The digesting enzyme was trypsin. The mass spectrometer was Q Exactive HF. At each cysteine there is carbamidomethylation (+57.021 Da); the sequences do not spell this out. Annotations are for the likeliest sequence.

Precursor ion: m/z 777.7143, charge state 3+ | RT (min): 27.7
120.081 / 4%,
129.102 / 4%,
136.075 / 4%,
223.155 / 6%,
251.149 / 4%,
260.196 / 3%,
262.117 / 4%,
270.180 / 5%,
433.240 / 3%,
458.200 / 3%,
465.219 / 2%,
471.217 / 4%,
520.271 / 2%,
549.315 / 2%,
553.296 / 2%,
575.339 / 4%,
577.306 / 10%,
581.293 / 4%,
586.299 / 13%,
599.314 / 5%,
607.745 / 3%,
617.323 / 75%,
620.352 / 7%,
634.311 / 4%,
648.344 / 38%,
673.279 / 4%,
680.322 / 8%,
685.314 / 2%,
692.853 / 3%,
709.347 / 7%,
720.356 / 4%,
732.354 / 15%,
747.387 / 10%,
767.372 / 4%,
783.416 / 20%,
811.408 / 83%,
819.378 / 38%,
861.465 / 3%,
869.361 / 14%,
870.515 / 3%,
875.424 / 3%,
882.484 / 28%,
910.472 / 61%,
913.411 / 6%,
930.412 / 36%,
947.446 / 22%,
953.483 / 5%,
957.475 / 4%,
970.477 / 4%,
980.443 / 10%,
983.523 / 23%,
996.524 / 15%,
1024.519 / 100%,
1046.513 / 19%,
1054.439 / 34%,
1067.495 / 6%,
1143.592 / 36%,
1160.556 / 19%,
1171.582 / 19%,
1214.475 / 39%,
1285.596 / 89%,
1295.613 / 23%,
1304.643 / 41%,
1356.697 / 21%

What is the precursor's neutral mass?
2330.121 Da, the result of (m/z minus 1.00728) times 3.

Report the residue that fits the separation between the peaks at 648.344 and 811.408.
Spacing 163.064 -> tyrosine (Y), residue mass 163.063.

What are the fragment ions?
- y4, 433.240
- y5 +S, 520.271
- y6 +P, 617.323
- y7 +D, 732.354
- y8 +S, 819.378
- y9 +Q, 947.446
- y10 +V, 1046.513
- y11 +N, 1160.556
- b5, 577.306
- b6 +A, 648.344
- b7 +Y, 811.408
- b8 +V, 910.472
- b9 +N, 1024.519
- b10 +F, 1171.582
- b10 2+, 586.299
- b12 2+ +NV, 692.853
- y1-H2O, 129.102
- y6-H2O, 599.314
- y9-NH3, 930.412
- y9-H2O 2+, 465.219
- b11-H2O 2+, 634.311
- a5, 549.315
- a6, 620.352
- a7, 783.416
- a8, 882.484
- a9, 996.524
- a10, 1143.592
- internal-NF, 262.117
- internal-PSSAQ, 471.217
- imm F, 120.081
- imm Y, 136.075

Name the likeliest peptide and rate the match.
RSLGYAYVNFNVQSDPSSAQK
Probability correct: 99%
Could also be: none

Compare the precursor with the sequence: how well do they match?
Calculated m/z: 777.7170; error: -3.5 ppm.

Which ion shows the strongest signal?
At m/z 1024.519: b9, corresponding to the first 9 residues (RSLGYAYVN), charge 1+.